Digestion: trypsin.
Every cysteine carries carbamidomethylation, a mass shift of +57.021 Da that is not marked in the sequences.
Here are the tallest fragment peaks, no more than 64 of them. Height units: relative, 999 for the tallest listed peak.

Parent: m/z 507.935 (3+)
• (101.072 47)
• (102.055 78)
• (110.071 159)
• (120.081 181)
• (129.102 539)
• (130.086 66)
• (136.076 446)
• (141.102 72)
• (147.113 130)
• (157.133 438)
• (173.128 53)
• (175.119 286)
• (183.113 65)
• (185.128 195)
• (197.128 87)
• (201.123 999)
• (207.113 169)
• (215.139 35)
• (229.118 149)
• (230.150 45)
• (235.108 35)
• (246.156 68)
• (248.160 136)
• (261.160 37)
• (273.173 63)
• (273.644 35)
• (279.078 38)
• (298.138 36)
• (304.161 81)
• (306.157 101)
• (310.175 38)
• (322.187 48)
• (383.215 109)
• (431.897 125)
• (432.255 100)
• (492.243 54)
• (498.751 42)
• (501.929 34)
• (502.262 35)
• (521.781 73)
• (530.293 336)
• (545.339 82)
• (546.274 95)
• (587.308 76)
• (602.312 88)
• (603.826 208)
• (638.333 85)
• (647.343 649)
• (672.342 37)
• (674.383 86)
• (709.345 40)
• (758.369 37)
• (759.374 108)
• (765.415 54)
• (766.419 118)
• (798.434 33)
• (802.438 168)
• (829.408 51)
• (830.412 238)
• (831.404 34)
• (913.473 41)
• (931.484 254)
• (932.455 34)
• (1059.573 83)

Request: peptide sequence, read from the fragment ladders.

The precursor ion at m/z 507.935 carries charge 3+, so its neutral mass is 1520.783 Da.

y series from the C-terminal end, starting value H2O + H+ (19.018):
y1 175.119: +156.101 = R
y2 304.161: +129.042 = E
y3 432.255: +128.094 = K
y4 545.339: +113.084 = L/I
y5 674.383: +129.044 = E
y6 802.438: +128.055 = Q
y7 931.484: +129.046 = E
y8 1059.573: +128.089 = K
Spacing between the final y ion and MH+: 462.22 = an unresolved gap

From these steps alone: [462.22 Da]KEQELKER. L is written for L/I.

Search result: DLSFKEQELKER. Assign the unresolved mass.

- DLSF: calculated 462.211, observed 462.22
Peptide mass: 1520.783 Da (calculated).

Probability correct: 0.99
Labelled peaks: a2 = 201.12, y10++ = 647.34, y8++ = 530.29, y1 = 175.12, y7 = 931.48, y9++ = 603.83, imm F = 120.08, int SF-CO = 207.11, y6 = 802.44, b2 = 229.12, y10+++ = 431.90, y3 = 432.26, y5 = 674.38, y10-H2O++ = 638.33, y8 = 1059.57, y4 = 545.34, y2 = 304.16, imm E = 102.06, y8-NH3++ = 521.78, y4++ = 273.17, int SFKE = 492.24, imm Q = 101.07, y7-H2O = 913.47, b3-H2O = 298.14, int SF = 235.11, parent-NH3+++ = 502.26, parent-H2O+++ = 501.93